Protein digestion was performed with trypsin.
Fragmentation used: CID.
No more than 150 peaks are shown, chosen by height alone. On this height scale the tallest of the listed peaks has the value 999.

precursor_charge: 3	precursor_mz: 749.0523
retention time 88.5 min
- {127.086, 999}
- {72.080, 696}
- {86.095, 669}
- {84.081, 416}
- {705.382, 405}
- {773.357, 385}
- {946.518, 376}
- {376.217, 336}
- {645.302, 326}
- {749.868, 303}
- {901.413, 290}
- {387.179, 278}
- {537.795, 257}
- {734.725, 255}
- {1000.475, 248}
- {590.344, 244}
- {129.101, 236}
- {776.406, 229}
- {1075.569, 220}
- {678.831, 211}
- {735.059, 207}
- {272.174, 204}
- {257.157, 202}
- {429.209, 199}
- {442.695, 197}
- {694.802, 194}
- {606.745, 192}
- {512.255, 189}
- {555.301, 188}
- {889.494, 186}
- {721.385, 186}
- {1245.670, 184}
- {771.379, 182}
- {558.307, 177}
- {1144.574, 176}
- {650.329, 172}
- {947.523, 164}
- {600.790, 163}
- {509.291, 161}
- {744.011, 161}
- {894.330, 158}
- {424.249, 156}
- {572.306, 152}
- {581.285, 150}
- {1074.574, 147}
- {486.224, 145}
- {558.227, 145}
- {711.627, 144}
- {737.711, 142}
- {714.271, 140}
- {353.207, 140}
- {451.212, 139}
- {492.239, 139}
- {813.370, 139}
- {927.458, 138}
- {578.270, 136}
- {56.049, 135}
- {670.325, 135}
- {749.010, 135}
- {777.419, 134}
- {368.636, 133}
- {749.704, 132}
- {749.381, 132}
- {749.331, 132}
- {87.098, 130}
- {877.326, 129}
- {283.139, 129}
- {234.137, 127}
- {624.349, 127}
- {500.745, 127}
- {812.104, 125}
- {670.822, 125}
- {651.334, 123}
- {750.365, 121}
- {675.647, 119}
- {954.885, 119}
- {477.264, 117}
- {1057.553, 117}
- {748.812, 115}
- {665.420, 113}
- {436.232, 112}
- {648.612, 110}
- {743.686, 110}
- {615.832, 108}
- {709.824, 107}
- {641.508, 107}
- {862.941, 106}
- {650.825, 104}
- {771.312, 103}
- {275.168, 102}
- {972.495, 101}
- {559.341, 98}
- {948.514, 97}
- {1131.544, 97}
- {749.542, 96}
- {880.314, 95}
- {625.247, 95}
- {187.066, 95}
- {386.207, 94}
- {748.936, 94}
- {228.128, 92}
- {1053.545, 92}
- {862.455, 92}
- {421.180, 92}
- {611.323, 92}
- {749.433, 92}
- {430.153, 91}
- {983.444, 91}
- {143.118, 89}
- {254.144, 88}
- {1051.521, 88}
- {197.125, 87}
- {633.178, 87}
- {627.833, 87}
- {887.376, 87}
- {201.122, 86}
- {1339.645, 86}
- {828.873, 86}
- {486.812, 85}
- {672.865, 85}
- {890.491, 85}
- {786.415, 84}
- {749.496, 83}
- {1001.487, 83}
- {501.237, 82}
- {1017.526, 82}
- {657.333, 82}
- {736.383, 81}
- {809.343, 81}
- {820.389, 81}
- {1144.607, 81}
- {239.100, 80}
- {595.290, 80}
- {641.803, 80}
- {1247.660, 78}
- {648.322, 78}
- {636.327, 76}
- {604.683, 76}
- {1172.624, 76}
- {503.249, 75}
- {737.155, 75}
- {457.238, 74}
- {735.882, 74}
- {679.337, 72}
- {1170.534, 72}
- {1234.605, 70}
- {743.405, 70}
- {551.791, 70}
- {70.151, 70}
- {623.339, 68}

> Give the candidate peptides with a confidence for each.
1) MRDELQQVK[Carbamyl]QGIADLTTQK | 90%

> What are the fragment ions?
imm. V (72.080) | imm. K-NH3 (84.081) | imm. L/I (86.095) | imm. L/I M+1 (87.098) | y1-H2O (129.101) | y2-H2O (257.157) | y2 (275.168) | y3 (376.217) | b6++ (387.179) | b7-NH3++ (442.695) | b7++ (451.212) | y4 (477.264) | b8-NH3++ (492.239) | b8++ (500.745) | y10++ (537.795) | y5 (590.344) | y11++ (623.339) | b10-NH3++ (641.803) | b5 (645.302) | b10++ (650.329) | b11-NH3++ (670.325) | b11-NH3++ M+1 (670.822) | y12++ (672.865) | b11++ (678.831) | b11++ M+1 (679.337) | y6 (705.382) | b6 (773.357) | y7 (776.406) | y8 (889.494) | y8 M+1 (890.491) | b7 (901.413) | y9 (946.518) | y9 M+1 (947.523) | b8-NH3 (983.444) | b8 (1000.475) | b8 M+1 (1001.487) | y18++ (1057.553) | y10 (1074.574) | y11 (1245.670) | b11-NH3 (1339.645)

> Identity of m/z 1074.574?
m/z 1074.574 is y10: the last 10 residues (QGIADLTTQK), charge 1+.

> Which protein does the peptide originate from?
Phage-shock protein (pspA, I3R7X6), residues 36 to 54.